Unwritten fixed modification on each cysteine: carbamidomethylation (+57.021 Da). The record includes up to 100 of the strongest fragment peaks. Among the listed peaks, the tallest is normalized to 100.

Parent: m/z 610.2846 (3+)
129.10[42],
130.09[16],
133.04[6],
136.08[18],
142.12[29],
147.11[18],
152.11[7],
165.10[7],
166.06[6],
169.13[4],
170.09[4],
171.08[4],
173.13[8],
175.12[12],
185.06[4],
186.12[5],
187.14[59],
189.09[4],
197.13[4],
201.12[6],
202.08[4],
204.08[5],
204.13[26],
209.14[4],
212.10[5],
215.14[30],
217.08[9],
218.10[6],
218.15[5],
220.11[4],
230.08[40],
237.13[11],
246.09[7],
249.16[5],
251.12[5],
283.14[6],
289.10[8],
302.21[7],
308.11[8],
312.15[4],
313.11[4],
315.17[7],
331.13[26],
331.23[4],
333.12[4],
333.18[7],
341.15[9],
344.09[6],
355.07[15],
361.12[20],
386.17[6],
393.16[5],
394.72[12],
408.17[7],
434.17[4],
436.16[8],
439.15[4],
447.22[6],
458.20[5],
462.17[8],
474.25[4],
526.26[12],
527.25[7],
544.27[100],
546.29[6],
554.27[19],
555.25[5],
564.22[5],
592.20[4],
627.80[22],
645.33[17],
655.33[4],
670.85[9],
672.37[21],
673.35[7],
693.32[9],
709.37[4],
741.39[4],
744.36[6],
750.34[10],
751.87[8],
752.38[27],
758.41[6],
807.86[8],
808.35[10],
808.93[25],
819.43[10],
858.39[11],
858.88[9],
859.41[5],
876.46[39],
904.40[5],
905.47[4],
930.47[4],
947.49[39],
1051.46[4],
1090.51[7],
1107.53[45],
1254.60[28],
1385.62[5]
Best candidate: ITDNMFCAGFKPNEGK
Certainty: 99%
Modified residues: only the fixed ones | Precursor error: +2.0 ppm | Explained intensity: 65% | Cleavages seen: 14 of 15 | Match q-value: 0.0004 | Protein match: Prothrombin (F2, A0A8M1GH29) | Observed mass: 1827.832 Da | Order not fixed by the main ion series: I1-T2
Assignments: 129.10 [y(1)-H2O] | 130.09 [y(1)-NH3] | 133.04 [Imm-C(cam)] | 147.11 [y(1)] | 186.12 [y(2)-H2O] | 187.14 [a(2)] | 197.13 [b(2)-H2O] | 202.08 [int DN-CO] | 204.13 [y(2)] | 212.10 [int PN] | 215.14 [b(2)] | 218.10 [int NM-CO] | 230.08 [int DN] | 246.09 [int NM] | 289.10 [int CAG] | 308.11 [int FC] | 312.15 [b(3)-H2O] | 313.11 [int TDN-H2O] | 315.17 [y(3)-H2O] | 331.13 [int TDN] | 333.18 [y(3)] | 341.15 [int PNE] | 361.12 [int DNM] | 393.16 [int NMF] | 436.16 [int FCAG] | 439.15 [int MFC] | 447.22 [y(4)] | 462.17 [int TDNM] | 474.25 [y(9)++] | 526.26 [y(5)-H2O] | 527.25 [y(5)-NH3] | 544.27 [y(5)] | 554.27 [y(10)++] | 627.80 [y(11)++] | 672.37 [y(6)] | 693.32 [y(12)++] | 750.34 [y(13)++] | 807.86 [y(14)++] | 808.35 [y(14)++ 13C] | 819.43 [y(7)] | 876.46 [y(8)] | 930.47 [y(9)-NH3] | 947.49 [y(9)] | 1090.51 [y(10)-NH3] | 1107.53 [y(10)] | 1254.60 [y(11)]

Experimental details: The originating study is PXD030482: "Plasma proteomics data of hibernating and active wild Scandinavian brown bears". This sample is of Ursus arctos arctos origin. Recorded for this sample: material: blood plasma (EDTA); extract: 50K MWCO filter permeate. Enzyme: trypsin. Instrument: Q Exactive HF, HCD.